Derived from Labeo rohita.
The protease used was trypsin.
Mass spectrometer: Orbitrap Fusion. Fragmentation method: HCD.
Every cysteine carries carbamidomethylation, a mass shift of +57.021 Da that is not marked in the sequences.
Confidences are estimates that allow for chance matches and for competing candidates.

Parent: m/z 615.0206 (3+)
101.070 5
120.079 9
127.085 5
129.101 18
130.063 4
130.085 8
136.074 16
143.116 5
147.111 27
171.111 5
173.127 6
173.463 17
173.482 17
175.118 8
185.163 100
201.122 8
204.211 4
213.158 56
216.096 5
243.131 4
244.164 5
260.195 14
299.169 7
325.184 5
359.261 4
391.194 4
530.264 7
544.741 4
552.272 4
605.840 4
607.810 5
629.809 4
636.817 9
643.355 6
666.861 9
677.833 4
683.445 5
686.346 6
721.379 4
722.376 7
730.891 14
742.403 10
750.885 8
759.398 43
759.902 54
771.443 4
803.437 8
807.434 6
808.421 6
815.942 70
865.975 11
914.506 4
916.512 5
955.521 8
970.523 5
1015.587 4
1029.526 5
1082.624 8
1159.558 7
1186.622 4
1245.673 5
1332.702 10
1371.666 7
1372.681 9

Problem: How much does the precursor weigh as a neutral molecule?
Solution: 1842.040 Da, which is the difference m/z − 1.00728 multiplied by 3.

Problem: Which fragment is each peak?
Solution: [(147.11, "y1"), (260.20, "y2"), (359.26, "y3"), (683.45, "y6"), (1082.62, "y9"), (1245.67, "y10"), (1332.70, "y11"), (666.86, "y11^2"), (730.89, "y12^2"), (759.40, "y13^2"), (815.94, "y14^2"), (213.16, "b2"), (129.10, "y1-H2O"), (130.09, "y1-NH3"), (722.38, "y12-NH3^2"), (750.89, "y13-NH3^2"), (807.43, "y14-NH3^2"), (185.16, "a2"), (143.12, "int IG-CO"), (171.11, "int IG"), (216.10, "int QS"), (299.17, "int IGQ"), (325.18, "int PLN"), (101.07, "immonium Q"), (136.07, "immonium Y"), (759.90, "y13^2 isotope")]

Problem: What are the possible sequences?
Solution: IVIGQSYENRPLNVLK (near certain)

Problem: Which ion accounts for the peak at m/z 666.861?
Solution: It is y11^2 at m/z 666.861: the last 11 residues (SYENRPLNVLK), charge 2+.

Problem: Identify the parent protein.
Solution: Carboxypeptidase A1 (ROHU_007429, A0A498NX28), residues 113 to 128.

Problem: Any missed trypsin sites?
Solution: Missed cleavages: none.

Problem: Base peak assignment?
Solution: The ion observed at m/z 185.163 is a2. It represents the first 2 residues (IV), charge 1+, minus CO.